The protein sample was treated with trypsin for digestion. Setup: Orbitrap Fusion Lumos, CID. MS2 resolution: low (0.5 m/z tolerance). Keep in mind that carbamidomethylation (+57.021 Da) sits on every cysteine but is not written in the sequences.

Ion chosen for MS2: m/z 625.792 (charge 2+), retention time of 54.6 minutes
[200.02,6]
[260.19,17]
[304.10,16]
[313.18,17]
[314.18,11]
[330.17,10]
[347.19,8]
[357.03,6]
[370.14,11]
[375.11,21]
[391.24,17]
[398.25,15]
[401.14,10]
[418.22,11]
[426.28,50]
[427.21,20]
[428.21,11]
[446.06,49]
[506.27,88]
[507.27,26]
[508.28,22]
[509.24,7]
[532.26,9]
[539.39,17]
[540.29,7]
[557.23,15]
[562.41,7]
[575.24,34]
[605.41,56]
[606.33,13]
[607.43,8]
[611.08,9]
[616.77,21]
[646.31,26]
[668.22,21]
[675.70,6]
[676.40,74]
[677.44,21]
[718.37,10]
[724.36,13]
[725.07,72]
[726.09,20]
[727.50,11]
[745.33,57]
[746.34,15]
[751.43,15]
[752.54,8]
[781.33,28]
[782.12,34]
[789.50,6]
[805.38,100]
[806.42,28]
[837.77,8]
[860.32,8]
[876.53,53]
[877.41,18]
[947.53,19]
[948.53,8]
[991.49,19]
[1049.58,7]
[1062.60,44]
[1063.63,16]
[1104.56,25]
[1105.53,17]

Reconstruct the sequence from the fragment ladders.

For the precursor at m/z 625.792 in charge state 2+, the neutral mass is 1249.569 Da.

From the C-terminus, the y series, with water plus one proton (19.018) as its origin:
y2 260.19: +241.17 = a gap, perhaps K/Q + L/I
y3 391.24: +131.05 = M
y4 506.27: +115.03 = D
y5 605.41: +99.14 = V
y6 676.40: +70.99 = A
y7 805.38: +128.98 = E
y8 876.53: +71.15 = A
y9 947.53: +71.00 = A
y10 1062.60: +115.07 = D
Last y ion to MH+: 187.98 = a gap, perhaps G + M, or S + T

b fragments, read from the N-terminus, starting with one proton (1.007):
b ion 304.10: +303.09 = a gap, perhaps F + R, or M(+15.99) + R
b ion 375.11: +71.01 = A
b ion 446.06: +70.95 = A
b ion 575.24: +129.18 = E
b ion 646.31: +71.07 = A
b ion 745.33: +99.02 = V
b ion 860.32: +114.99 = D
b ion 991.49: +131.17 = M
b ion 1104.56: +113.07 = L/I
Step from the last b ion to MH+ less water: 128.01 = K/Q

Putting the steps together: <gap 187.98>DAAEAVDML(K/Q). This is not a full sequence. L stands for leucine or isoleucine, which have the same mass.

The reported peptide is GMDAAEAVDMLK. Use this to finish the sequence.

187.98 = GM (calculated 188.062)
Peptide mass: 1249.568 Da (calculated).

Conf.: 99%
Fragment annotation:
y2+ 260.19
y3+ 391.24
y4+ 506.27
y5+ 605.41
y6+ 676.40
y7+ 805.38
y8+ 876.53
y9+ 947.53
y10+ 1062.60
b3+ 304.10
b4+ 375.11
b5+ 446.06
b6+ 575.24
b7+ 646.31
b8+ 745.33
b9+ 860.32
b10+ 991.49
b11+ 1104.56
b4-H2O+ 357.03
b6-H2O+ 557.23
a4+ 347.19
a5+ 418.22
prec-H2O++ 616.77
y4+ isotope 507.27
y5+ isotope 606.33
y6+ isotope 677.44
b8+ isotope 746.34
y7+ isotope 806.42
y8+ isotope 877.41
y9+ isotope 948.53
y10+ isotope 1063.63
b11+ isotope 1105.53